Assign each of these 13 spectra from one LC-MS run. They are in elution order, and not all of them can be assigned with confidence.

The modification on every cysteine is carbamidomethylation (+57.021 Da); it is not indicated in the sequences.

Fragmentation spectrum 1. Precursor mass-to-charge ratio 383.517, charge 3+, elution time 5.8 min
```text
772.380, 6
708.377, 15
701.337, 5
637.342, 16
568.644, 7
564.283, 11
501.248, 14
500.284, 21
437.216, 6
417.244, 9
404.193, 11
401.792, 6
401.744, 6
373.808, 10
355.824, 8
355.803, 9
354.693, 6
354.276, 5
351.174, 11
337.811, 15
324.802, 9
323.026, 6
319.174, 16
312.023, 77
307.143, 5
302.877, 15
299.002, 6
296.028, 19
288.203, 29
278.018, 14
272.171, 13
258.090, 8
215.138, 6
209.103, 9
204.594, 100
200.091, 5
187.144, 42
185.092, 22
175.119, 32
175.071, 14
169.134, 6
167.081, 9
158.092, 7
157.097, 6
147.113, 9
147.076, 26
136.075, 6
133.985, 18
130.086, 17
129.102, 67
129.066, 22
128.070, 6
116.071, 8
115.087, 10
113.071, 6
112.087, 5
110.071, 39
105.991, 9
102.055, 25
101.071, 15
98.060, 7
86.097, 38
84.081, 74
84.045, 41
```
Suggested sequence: SSTTAHM(+15.99)ELR (prob. 75%); another sequence or form (prob. 25%)
Observed mass: 1147.529 Da
What each peak is: 84.045 [immonium E-18]; 86.097 [immonium L/I]; 102.055 [immonium E]; 110.071 [immonium H]; 112.087 [immonium R-17]; 147.076 [a2]; 158.092 [y1-17]; 175.071 [b2]; 175.119 [y1]; 288.203 [y2]; 319.174 [y5-64^2]; 351.174 [y5^2]; 417.244 [y3]; 437.216 [y7^2]; 500.284 [y4-64]; 564.283 [y4]; 637.342 [y5-64]; 701.337 [y5]; 708.377 [y6-64]; 772.380 [y6]

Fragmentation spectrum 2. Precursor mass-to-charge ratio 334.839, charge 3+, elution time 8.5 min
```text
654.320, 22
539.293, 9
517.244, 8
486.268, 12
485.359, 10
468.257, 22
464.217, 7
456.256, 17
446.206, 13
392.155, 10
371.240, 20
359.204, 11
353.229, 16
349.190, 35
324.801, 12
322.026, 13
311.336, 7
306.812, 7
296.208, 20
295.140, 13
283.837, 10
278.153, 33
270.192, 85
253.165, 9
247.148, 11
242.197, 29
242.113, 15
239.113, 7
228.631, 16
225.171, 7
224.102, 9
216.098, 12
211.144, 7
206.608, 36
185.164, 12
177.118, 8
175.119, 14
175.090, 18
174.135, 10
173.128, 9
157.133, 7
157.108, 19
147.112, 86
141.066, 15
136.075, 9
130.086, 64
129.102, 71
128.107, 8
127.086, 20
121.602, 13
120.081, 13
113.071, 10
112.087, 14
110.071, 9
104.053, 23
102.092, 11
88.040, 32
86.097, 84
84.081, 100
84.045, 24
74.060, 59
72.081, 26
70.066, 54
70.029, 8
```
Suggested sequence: unknown
Observed mass: 1001.495 Da

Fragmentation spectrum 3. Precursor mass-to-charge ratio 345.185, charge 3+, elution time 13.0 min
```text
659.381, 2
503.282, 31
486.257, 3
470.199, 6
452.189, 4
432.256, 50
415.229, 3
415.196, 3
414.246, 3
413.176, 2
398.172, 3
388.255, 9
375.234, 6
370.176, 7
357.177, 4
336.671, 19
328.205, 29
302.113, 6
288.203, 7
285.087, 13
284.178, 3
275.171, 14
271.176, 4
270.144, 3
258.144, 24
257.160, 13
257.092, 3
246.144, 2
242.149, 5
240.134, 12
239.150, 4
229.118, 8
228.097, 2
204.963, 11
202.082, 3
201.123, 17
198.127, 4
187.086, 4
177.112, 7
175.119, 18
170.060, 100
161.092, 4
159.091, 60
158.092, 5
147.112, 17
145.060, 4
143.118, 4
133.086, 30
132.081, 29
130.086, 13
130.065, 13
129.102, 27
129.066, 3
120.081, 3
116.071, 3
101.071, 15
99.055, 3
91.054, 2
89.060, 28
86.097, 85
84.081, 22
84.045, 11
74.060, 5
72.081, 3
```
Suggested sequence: TSGGAGGLGSLR via the M+1 peak (prob. 90%)
Theoretical neutral mass: 1031.5360 Da; Bond coverage: 5 of 11; Observed mass: 1032.533 Da (M+1 peak); Order taken from the database: T1-A5, G6-L8
What each peak is: 74.060 [a1]; 86.097 [immonium L/I]; 158.092 [y1-17]; 161.092 [a2]; 175.119 [y1]; 202.082 [int. SGG]; 228.097 [b3-18]; 240.134 [int. LGS-18]; 258.144 [int. LGS]; 271.176 [y2-17]; 288.203 [y2]; 375.234 [y3]; 413.176 [b6-18]; 414.246 [y4-18]; 415.229 [y4-17]; 432.256 [y4]; 470.199 [b7-18]; 659.381 [y7]

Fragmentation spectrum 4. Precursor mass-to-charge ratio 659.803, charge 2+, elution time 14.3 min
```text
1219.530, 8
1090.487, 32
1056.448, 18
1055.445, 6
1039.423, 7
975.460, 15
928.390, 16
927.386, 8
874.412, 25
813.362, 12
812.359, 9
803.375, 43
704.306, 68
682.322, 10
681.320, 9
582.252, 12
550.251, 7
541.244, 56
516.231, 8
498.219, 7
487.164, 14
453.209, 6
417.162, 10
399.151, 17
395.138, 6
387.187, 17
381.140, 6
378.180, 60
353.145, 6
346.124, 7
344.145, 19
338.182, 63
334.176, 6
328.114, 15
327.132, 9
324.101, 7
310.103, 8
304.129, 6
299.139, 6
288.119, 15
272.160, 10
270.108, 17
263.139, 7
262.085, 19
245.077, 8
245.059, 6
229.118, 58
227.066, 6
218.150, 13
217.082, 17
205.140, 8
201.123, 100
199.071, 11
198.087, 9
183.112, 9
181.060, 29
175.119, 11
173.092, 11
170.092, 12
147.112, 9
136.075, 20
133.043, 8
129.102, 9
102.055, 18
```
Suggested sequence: EN(+0.98)TVHVDNFDK (prob. 65%); another sequence or form (prob. 35%)
Observed mass: 1317.591 Da
What each peak is: 102.055 [a1]; 129.102 [y1-18]; 147.112 [y1]; 217.082 [a2]; 227.066 [b2-18]; 245.077 [b2]; 328.114 [b3-18]; 346.124 [b3]; 582.252 [b5]; 681.320 [b6]; 874.412 [y7]

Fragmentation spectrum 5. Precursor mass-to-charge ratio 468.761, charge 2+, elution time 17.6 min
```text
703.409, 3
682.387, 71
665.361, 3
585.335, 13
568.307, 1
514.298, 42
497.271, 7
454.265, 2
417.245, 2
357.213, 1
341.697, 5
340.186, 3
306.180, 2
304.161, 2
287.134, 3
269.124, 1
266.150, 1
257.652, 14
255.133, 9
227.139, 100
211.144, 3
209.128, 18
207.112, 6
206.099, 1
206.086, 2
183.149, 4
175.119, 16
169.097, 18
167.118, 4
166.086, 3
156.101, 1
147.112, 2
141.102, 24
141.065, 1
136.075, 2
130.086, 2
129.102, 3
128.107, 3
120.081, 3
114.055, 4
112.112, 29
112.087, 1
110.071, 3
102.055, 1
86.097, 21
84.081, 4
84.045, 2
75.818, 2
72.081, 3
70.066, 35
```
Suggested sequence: (+26.02)-DLPAPIER (prob. 85%); another sequence or form (prob. 15%)
Theoretical neutral mass: 935.5076 Da; Bond coverage: 6 of 7; Observed mass: 935.507 Da; Order taken from the database: D1-L2
What each peak is: 70.066 [immonium P]; 84.045 [immonium E-18]; 86.097 [immonium L/I]; 102.055 [immonium E]; 112.087 [immonium R-17]; 114.055 [a1]; 141.102 [int. PA-28]; 169.097 [int. PA]; 175.119 [y1]; 183.149 [int. LP-28]; 211.144 [int. LP]; 227.139 [a2]; 255.133 [b2]; 257.652 [y4^2]; 266.150 [int. PAP]; 287.134 [y2-17]; 304.161 [y2]; 340.186 [int. PIE]; 341.697 [y6^2]; 417.245 [y3]; 497.271 [y4-17]; 514.298 [y4]; 568.307 [y5-17]; 585.335 [y5]; 665.361 [y6-17]; 682.387 [y6]

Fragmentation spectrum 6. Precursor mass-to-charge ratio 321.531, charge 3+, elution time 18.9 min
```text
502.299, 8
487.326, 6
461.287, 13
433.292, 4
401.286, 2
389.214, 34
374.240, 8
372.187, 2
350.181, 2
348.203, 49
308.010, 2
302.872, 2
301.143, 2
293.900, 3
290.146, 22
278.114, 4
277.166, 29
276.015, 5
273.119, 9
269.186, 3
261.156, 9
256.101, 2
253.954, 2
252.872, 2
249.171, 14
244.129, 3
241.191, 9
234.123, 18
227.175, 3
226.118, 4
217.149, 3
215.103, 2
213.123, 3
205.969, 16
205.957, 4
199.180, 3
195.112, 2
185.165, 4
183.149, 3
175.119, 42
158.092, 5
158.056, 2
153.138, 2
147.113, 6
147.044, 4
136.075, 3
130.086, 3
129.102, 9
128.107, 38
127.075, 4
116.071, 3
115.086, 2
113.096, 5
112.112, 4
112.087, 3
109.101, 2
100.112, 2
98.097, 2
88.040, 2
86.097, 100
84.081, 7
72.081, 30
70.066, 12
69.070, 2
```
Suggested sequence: (+26.02)-IHALLVDR (prob. 90%)
Theoretical neutral mass: 961.5709 Da; Bond coverage: 6 of 7; Observed mass: 961.571 Da; Order taken from the database: I1-H2
What each peak is: 72.081 [immonium V]; 86.097 [immonium L/I]; 88.040 [immonium D]; 112.087 [immonium R-17]; 112.112 [a1]; 158.092 [y1-17]; 175.119 [y1]; 195.112 [y3^2]; 199.180 [int. LL-28]; 215.103 [int. VD]; 227.175 [int. LL]; 249.171 [a2]; 273.119 [y2-17]; 277.166 [b2]; 290.146 [y2]; 348.203 [b3]; 372.187 [y3-17]; 389.214 [y3]; 433.292 [a4]; 461.287 [b4]; 502.299 [y4]

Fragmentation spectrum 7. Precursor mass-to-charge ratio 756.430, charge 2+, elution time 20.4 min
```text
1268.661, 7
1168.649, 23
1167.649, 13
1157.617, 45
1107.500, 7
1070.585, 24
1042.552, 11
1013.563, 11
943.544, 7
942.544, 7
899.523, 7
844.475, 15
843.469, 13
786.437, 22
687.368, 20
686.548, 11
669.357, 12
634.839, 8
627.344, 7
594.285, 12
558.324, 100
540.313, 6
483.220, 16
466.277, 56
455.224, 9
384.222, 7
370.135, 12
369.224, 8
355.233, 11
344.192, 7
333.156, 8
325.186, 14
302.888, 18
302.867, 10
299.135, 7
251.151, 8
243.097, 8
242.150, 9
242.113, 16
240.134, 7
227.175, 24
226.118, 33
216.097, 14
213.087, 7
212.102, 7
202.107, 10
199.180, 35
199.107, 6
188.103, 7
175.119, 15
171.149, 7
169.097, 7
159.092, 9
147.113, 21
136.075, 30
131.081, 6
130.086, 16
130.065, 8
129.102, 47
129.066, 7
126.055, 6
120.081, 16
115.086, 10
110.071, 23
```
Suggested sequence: LLQSGGGLVQ(+0.98)PGGSLK (prob. 90%)
Theoretical neutral mass: 1510.8355 Da; Bond coverage: 9 of 15; Observed mass: 1510.845 Da; Order taken from the database: P11-L15
What each peak is: 129.102 [y1-18]; 130.086 [y1-17]; 147.113 [y1]; 199.180 [a2]; 212.102 [int. PGG]; 227.175 [b2]; 299.135 [int. PGGS]; 355.233 [b3]; 540.313 [y6-18]; 558.324 [y6]; 669.357 [y7-18]; 687.368 [y7]; 786.437 [y8]; 899.523 [y9]; 1013.563 [y11]; 1070.585 [y12]; 1157.617 [y13]

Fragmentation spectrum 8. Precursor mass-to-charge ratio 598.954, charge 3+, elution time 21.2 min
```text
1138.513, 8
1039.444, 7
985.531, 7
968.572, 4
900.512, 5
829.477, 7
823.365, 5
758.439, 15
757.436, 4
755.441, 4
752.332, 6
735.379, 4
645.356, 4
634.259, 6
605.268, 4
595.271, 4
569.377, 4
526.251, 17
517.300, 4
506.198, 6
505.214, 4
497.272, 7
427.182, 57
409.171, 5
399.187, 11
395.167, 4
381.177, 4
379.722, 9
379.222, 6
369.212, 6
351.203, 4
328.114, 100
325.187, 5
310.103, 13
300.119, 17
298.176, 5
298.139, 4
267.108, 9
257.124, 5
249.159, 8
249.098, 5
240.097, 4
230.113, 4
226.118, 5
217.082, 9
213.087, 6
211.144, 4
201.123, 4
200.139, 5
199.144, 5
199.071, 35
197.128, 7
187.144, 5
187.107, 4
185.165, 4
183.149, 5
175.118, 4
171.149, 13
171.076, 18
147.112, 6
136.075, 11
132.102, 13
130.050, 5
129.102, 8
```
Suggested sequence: (+26.02)-DGEVVSEATQQQHEVL (prob. 40%); another sequence or form (prob. 60%)
Observed mass: 1793.840 Da
What each peak is: 132.102 [y1]; 171.076 [a2]; 171.149 [int. VV-28]; 187.107 [int. VS]; 199.071 [b2]; 199.144 [int. VV]; 217.082 [int. SE]; 230.113 [int. TQ]; 249.098 [int. HE-18]; 257.124 [int. QQ]; 267.108 [int. HE]; 300.119 [a3]; 310.103 [b3-18]; 328.114 [b3]; 395.167 [int. QHE]; 399.187 [a4]; 409.171 [b4-18]; 427.182 [b4]; 497.272 [y4]; 526.251 [b5]; 595.271 [b6-18]; 735.379 [y6-18]

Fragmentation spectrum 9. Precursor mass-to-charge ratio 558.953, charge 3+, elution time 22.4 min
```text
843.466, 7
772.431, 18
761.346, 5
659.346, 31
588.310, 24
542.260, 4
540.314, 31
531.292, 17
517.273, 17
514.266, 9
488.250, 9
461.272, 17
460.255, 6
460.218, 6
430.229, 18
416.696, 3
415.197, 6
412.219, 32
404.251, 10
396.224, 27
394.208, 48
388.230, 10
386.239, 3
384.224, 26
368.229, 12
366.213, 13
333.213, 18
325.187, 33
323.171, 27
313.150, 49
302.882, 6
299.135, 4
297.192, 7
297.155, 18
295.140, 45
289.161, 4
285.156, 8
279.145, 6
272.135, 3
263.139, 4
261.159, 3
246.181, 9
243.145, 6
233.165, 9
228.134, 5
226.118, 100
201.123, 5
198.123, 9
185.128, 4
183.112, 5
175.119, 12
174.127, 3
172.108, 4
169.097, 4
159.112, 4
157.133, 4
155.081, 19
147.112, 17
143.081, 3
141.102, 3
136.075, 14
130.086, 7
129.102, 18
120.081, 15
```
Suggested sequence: FLEQQN(+0.98)AALAAEVNR (prob. 40%); FLEQ(+0.98)QNAALAAEVNR (prob. 30%); FLEQQ(+0.98)NAALAAEVNR (prob. 30%)
The doubt is over which residue is modified.
Observed mass: 1673.837 Da
What each peak is (first sequence): 120.081 [immonium F]; 175.119 [y1]; 233.165 [a2]; 261.159 [b2]; 272.135 [y2-17]; 289.161 [y2]; 388.230 [y3]; 517.273 [y4]; 588.310 [y5]; 659.346 [y6]; 761.346 [b6]; 772.431 [y7]; 843.466 [y8]

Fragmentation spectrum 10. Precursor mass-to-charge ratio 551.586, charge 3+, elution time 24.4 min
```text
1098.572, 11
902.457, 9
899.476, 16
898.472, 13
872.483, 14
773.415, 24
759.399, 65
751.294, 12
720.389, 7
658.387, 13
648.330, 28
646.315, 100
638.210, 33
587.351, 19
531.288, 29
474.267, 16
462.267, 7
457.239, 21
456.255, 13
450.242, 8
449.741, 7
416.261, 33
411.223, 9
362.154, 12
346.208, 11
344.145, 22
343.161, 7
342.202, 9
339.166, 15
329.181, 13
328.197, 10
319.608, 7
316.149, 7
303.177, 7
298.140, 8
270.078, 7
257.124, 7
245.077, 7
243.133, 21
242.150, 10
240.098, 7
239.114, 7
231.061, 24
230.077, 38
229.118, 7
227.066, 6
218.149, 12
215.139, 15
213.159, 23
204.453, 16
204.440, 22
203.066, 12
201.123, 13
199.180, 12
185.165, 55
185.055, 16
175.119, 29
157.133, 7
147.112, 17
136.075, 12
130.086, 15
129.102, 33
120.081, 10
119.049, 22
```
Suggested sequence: NKLNDLEDALQQAK, carrying an iron(III) ion in place of three protons (+52.911 Da) at an undetermined site (prob. 90%)
Observed mass: 1651.736 Da
What each peak is: 129.102 [y1-18]; 130.086 [y1-17]; 147.112 [y1]; 201.123 [y2-17]; 218.149 [y2]; 319.608 [b5^2]; 328.197 [y3-18]; 329.181 [y3-17]; 346.208 [y3]; 456.255 [y4-18]; 457.239 [y4-17]; 474.267 [y4]; 587.351 [y5]; 638.210 [b5]; 658.387 [y6]; 751.294 [b6]; 773.415 [y7]; 902.457 [y8]

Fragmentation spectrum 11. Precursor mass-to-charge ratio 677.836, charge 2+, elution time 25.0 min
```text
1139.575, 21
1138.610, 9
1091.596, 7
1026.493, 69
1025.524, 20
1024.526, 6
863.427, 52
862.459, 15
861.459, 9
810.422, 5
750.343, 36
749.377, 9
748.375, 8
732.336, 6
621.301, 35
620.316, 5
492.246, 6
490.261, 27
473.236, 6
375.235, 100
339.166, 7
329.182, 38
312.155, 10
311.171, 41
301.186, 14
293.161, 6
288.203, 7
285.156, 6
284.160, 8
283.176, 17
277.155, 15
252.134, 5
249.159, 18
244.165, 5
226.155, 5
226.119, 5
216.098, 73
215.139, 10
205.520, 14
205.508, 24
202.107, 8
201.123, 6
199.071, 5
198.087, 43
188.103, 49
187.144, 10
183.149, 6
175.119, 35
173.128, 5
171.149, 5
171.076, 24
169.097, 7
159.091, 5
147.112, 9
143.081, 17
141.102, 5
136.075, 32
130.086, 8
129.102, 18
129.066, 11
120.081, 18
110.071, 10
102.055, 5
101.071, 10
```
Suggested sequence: NTLYLEMS(+27.99)SLR (prob. 75%); NTLYLEMSS(+27.99)LR (prob. 10%)
The doubt is over which residue is modified.
Observed mass: 1353.657 Da
What each peak is (first sequence): 102.055 [immonium E]; 136.075 [immonium Y]; 173.128 [int. SL-28]; 175.119 [y1]; 187.144 [int. TL-28]; 188.103 [a2]; 198.087 [b2-18]; 199.071 [b2-17]; 201.123 [int. SL]; 215.139 [int. TL]; 216.098 [b2]; 249.159 [int. LY-28]; 277.155 [int. LY]; 288.203 [y2]; 301.186 [a3]; 311.171 [b3-18]; 312.155 [b3-17]; 329.182 [b3]; 375.235 [y3]; 473.236 [y4-17]; 490.261 [y4]; 492.246 [b4]; 621.301 [y5]; 732.336 [y6-18]; 750.343 [y6]; 863.427 [y7]; 1026.493 [y8]; 1139.575 [y9]

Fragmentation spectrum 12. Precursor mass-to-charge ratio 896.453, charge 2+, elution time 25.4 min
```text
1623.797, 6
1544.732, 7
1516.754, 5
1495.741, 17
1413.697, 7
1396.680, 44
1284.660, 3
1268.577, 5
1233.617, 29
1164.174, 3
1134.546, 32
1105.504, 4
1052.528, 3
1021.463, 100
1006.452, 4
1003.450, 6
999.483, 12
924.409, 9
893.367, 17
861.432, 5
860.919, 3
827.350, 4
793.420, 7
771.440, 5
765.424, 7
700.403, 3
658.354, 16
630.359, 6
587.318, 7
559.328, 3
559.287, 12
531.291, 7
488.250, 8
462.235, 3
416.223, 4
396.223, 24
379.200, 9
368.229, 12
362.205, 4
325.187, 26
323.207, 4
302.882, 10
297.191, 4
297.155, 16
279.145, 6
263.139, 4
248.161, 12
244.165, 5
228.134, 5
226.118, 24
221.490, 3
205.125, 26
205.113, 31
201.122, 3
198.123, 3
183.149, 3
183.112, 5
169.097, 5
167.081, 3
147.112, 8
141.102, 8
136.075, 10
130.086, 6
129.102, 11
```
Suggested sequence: APQVYVLPPPAEEMTK, carrying a sodium ion in place of a proton (+21.982 Da) at an undetermined site (prob. 90%)
Observed mass: 1790.891 Da
What each peak is: 129.102 [y1-18]; 130.086 [y1-17]; 136.075 [immonium Y]; 141.102 [a2]; 147.112 [y1]; 169.097 [b2]; 198.123 [int. PQ-28]; 226.118 [int. PQ]; 228.134 [int. QV]; 248.161 [y2]; 263.139 [int. VY]; 279.145 [b3-18]; 297.155 [b3]; 325.187 [int. PQV]; 362.205 [int. VYV]; 368.229 [a4]; 379.200 [y3]; 396.223 [b4]; 488.250 [int. PQVY]; 531.291 [a5]; 559.287 [b5]; 587.318 [int. PQVYV]; 630.359 [a6]; 658.354 [b6]; 700.403 [int. PQVYVL]; 771.440 [b7]; 827.350 [y7]; 924.409 [y8]; 1003.450 [y9-18]; 1021.463 [y9]; 1134.546 [y10]; 1233.617 [y11]; 1284.660 [b12]; 1396.680 [y12]; 1413.697 [b13]; 1495.741 [y13]; 1516.754 [a14]; 1544.732 [b14]; 1623.797 [y14]

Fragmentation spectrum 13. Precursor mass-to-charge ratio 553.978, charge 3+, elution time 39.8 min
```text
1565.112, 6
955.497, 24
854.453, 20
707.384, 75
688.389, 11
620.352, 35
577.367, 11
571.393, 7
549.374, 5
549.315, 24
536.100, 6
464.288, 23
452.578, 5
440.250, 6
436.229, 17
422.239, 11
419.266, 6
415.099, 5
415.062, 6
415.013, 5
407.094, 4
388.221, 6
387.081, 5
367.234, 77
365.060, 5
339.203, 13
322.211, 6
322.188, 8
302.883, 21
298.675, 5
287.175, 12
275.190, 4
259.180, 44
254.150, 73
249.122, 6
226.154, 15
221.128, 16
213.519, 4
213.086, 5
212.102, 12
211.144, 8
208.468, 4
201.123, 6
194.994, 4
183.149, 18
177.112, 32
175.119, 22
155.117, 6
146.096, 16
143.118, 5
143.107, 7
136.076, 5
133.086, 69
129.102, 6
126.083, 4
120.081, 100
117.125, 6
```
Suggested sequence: (+26.02)-INLPIQTFSALNFR (prob. 90%)
Theoretical neutral mass: 1658.9144 Da; Bond coverage: 12 of 13; Observed mass: 1658.912 Da; Order taken from the database: I1-N2
What each peak is: 120.081 [immonium F]; 175.119 [y1]; 183.149 [int. LP-28]; 211.144 [int. LP]; 221.128 [int. TF-28]; 226.154 [a2]; 249.122 [int. TF]; 254.150 [b2]; 322.188 [y2]; 339.203 [int. PIQ]; 367.234 [b3]; 436.229 [y3]; 440.250 [int. PIQT]; 464.288 [b4]; 549.315 [y4]; 549.374 [a5]; 577.367 [b5]; 620.352 [y5]; 707.384 [y6]; 854.453 [y7]; 955.497 [y8]

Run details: Biological source: Mus musculus. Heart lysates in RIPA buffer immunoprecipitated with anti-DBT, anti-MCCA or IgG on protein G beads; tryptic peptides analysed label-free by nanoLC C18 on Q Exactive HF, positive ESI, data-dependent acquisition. Enzyme used for proteolysis: trypsin. Peptides were fragmented with HCD.